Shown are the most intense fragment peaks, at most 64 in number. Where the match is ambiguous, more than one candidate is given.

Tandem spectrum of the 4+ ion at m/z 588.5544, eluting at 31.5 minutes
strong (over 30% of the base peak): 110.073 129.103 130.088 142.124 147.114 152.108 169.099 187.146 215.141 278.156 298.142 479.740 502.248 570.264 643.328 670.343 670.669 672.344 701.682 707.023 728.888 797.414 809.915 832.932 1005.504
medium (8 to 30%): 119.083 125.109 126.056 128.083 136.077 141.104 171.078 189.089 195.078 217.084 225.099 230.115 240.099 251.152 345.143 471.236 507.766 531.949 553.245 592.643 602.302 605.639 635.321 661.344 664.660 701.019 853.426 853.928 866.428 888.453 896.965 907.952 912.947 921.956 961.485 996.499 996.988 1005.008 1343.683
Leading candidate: LTQSEQAHLSLELQRDSHMK
ID confidence: 0.99
Close rivals: n/a
Modifications: none | Error: +7.9 ppm | Bond coverage: 12 of 19 | Species: Homo sapiens
Peak labels:
110.073: immonium H
129.103: y1-H2O
130.088: y1-NH3
147.114: y1
187.146: a2
215.141: b2
278.156: y2
345.143: int QSE
502.248: y4
507.766: y8^2+
531.949: y13^3+
670.343: y17^3+
672.344: y11^2+
728.888: y12^2+
797.414: y13^2+
832.932: y14^2+
888.453: y15-NH3^2+
896.965: y15^2+
961.485: y16^2+
996.499: y8-H2O
1005.008: y17^2+
1005.504: y17^2+ M+1
1343.683: y11

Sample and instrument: Species of origin: Homo sapiens. For digestion, trypsin was used. Precursor fragmentation: HCD.